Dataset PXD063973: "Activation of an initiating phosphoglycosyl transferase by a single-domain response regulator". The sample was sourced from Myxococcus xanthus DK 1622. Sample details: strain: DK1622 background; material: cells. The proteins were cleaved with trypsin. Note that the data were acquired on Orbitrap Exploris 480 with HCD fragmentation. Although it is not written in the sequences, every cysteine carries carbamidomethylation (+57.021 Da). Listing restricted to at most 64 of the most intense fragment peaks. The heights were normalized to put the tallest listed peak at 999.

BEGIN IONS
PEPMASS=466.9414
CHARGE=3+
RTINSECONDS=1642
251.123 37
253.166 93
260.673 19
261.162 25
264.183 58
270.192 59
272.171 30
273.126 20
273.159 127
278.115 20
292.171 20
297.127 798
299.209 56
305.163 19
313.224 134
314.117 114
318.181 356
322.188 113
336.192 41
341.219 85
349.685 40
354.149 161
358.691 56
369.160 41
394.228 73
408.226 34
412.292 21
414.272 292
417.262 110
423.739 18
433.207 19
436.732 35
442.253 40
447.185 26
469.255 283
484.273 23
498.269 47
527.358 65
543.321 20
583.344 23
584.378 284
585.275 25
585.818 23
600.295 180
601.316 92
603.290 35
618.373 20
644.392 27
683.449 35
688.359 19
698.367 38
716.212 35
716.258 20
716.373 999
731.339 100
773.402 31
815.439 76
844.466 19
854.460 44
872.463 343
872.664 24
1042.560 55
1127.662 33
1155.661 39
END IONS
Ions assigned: 414.27 y4; 527.36 y5; 264.18 y5++; 584.38 y6; 683.45 y7; 270.19 b2; 417.26 b3; 716.37 b6; 358.69 b6++; 815.44 b7; 408.23 b7++; 872.46 b8; 436.73 b8++; 1042.56 b10; 1155.66 b11; 253.17 b2-NH3; 583.34 b5-H2O; 292.17 b5-H2O++; 698.37 b6-H2O; 349.69 b6-H2O++; 854.46 b8-H2O; 484.27 b9-H2O++; 844.47 a8; 1127.66 a11; 299.21 internal GIK; 341.22 internal GLGI; 412.29 internal LGIK; 447.19 internal FPSD
Top candidate: IRFPSDVGLGIKP
Posterior probability: 99%
Calculated monoisotopic mass: 1397.8031 Da
Matched intensity: 49%
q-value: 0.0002
Neutral mass: 1397.802 Da
Peptide ends: one end was not made by the enzyme